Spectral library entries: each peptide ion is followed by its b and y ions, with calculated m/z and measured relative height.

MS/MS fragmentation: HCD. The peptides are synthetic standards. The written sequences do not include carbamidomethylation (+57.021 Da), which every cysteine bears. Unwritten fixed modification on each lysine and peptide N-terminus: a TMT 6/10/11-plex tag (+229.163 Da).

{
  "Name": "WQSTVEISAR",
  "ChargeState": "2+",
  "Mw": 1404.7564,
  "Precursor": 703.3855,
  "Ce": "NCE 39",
  "peak_list": {"175.12": [999, "y1"], "246.16": [130, "y2"], "333.19": [170, "y3"], "416.25": [529, "b1"], "446.27": [639, "y4"], "544.31": [310, "b2"], "575.31": [110, "y5"], "631.34": [200, "b3"], "674.38": [90, "y6"], "732.39": [430, "b4"], "775.43": [120, "y7"], "831.46": [340, "b5"], "862.46": [260, "y8"], "960.50": [569, "b6"], "990.52": [310, "y9"], "1073.58": [70, "b7"], "1160.61": [80, "b8"]}
}

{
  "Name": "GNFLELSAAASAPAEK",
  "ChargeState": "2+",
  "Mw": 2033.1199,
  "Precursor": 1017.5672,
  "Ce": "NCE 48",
  "peak_list": {"287.19": [360, "b1"], "376.28": [430, "y1"], "401.23": [999, "b2"], "505.32": [150, "y2"], "548.30": [889, "b3"], "576.36": [60, "y3"], "661.39": [539, "b4"], "673.41": [350, "y4"], "744.45": [40, "y5"], "790.43": [709, "b5"], "831.48": [30, "y6"], "902.51": [30, "y7"], "903.51": [160, "b6"], "973.55": [50, "y8"], "990.55": [120, "b7"], "1061.58": [60, "b8"], "1132.62": [40, "b9"], "1203.66": [20, "b10"]}
}

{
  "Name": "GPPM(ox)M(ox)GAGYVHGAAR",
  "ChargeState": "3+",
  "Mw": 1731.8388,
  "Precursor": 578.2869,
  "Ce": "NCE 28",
  "peak_list": {"175.12": [234, "y1"], "246.16": [74, "y2"], "256.14": [407, "y5^2+"], "287.19": [62, "b1"], "305.67": [185, "y6^2+"], "374.21": [456, "y4"], "384.24": [160, "b2"], "387.21": [111, "y7^2+"], "415.72": [395, "y8^2+"], "451.24": [136, "y9^2+"], "479.75": [123, "y10^2+"], "511.27": [851, "y5"], "553.26": [247, "y11^2+"], "610.34": [604, "y6"], "628.33": [567, "b4"], "680.32": [197, "b11^2+"], "773.41": [271, "y7"], "830.43": [999, "y8"], "901.46": [210, "y9"], "903.43": [99, "b7"], "958.49": [308, "y10"], "960.45": [197, "b8"], "1105.52": [111, "y11"], "1123.51": [123, "b9"], "1222.58": [123, "b10"]}
}

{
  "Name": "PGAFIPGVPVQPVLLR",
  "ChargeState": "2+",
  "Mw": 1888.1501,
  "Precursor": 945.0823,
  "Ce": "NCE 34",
  "peak_list": {"175.12": [150, "y1"], "384.24": [150, "b2"], "455.28": [400, "b3"], "597.41": [100, "y5"], "602.35": [949, "b4"], "715.43": [999, "b5"], "869.51": [50, "b7"], "921.59": [250, "y8"], "968.58": [250, "b8"], "1174.73": [699, "y11"], "1287.81": [100, "y12"], "1434.88": [50, "y13"]}
}

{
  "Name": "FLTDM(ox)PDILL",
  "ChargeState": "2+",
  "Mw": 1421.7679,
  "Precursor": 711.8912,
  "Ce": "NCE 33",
  "peak_list": {"132.10": [20, "y1"], "245.19": [250, "y2"], "377.24": [40, "b1"], "490.32": [110, "b2"], "570.35": [20, "y5"], "591.37": [100, "b3"], "706.40": [400, "b4"], "853.43": [999, "b5"], "1065.51": [440, "b7"], "1178.60": [170, "b8"], "1291.68": [10, "b9"]}
}